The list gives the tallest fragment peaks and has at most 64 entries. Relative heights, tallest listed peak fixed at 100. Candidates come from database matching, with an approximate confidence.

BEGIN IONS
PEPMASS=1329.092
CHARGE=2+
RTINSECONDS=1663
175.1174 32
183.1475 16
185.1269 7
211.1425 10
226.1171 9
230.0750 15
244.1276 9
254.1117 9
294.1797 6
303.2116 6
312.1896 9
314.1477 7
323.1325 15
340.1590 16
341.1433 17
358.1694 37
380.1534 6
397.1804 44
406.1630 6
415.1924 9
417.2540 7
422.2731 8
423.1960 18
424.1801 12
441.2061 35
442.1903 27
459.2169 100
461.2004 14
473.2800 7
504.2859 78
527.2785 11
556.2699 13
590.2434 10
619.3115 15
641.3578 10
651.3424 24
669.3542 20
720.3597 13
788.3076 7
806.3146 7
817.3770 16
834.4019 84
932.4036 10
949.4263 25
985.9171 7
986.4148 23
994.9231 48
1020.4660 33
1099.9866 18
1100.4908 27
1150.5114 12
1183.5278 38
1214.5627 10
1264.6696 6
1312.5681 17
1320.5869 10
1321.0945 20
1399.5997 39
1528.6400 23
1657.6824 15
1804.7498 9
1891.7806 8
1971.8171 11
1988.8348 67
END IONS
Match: NDKTPLPSFEESEYADNTDSNKR - confident, 99%
Bonds covered: 21 of 22
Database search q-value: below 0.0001
Organism: Flavobacterium johnsoniae
Observed mass: 2656.169 Da
Annotation: {"y1": 175.1174, "int(PL-CO)": 183.1475, "int(PL)": 211.1425, "b2": 230.0750, "int(DK)": 244.1276, "int(TPL-H2O)": 294.1797, "y2": 303.2116, "int(TPL)": 312.1896, "b3-H2O": 340.1590, "b3-NH3": 341.1433, "b3": 358.1694, "y3": 417.2540, "b4-H2O": 441.2061, "b4-NH3": 442.1903, "b4": 459.2169, "int(PSFE)": 461.2004, "y4": 504.2859, "b5": 556.2699, "int(PSFEE)": 590.2434, "y5": 619.3115, "a6": 641.3578, "b6-H2O": 651.3424, "b6": 669.3542, "y6": 720.3597, "y7-NH3": 817.3770, "y7": 834.4019, "y8-NH3": 932.4036, "y8": 949.4263, "y17-H2O^2+": 985.9171, "y17-NH3^2+": 986.4148, "y17^2+": 994.9231, "y9": 1020.4660, "y19^2+": 1099.9866, "y19^2+ iso1": 1100.4908, "y20^2+": 1150.5114, "y10": 1183.5278, "y21^2+": 1214.5627, "y11": 1312.5681, "parent-NH3^2+": 1320.5869, "parent-NH3^2+ iso1": 1321.0945, "y12": 1399.5997, "y13": 1528.6400, "y14": 1657.6824, "y15": 1804.7498, "y16": 1891.7806, "y17-NH3": 1971.8171, "y17": 1988.8348}

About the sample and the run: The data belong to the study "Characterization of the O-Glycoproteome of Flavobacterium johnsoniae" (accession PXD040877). Source species: Flavobacterium johnsoniae UW101. Experimental condition: strain: UW101; material: soluble fraction; extract: SDS-PAGE gel bands, trypsin digest. Proteolysis was carried out with trypsin. The measurements were made on Orbitrap Fusion Lumos.